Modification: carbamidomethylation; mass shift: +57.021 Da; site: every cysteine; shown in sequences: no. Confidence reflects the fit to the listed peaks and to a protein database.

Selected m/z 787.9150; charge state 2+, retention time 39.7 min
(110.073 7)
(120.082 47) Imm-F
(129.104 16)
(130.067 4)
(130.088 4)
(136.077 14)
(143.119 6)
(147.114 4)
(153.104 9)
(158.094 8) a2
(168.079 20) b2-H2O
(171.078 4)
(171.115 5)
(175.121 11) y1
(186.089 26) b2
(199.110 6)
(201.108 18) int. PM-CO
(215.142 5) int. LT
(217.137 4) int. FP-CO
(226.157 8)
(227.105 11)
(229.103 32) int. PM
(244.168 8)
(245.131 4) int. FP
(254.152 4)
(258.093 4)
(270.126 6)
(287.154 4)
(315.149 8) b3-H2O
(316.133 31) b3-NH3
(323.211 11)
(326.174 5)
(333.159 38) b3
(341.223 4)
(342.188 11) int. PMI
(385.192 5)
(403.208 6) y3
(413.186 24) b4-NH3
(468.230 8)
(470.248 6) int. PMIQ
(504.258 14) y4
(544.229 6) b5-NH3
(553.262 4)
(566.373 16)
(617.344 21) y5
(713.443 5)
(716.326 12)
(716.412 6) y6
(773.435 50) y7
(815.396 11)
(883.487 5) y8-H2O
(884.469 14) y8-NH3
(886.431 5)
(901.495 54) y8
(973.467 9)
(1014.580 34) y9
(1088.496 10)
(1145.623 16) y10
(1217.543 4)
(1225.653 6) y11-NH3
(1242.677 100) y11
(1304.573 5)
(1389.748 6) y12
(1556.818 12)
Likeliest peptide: QGFPMIQGVLTNNR (prob. 0.90)
Modified residues: none
Bonds covered: 11 of 13
Protein: 40S ribosomal protein S6 (PF3D7_1342000, Q8IDR9)
Position in protein: 59-72
Organism: Plasmodium falciparum
Order taken from the database: Q1-G2

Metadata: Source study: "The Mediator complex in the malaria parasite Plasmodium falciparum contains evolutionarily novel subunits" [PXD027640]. This sample is of Plasmodium falciparum 3D7 origin. Conditions of this sample: strain: 3D7; genotype: PfMed31 HA-tagged; treatment: bait: PfMed31-HA. Protein cleavage by trypsin. Analysis was carried out on Q Exactive.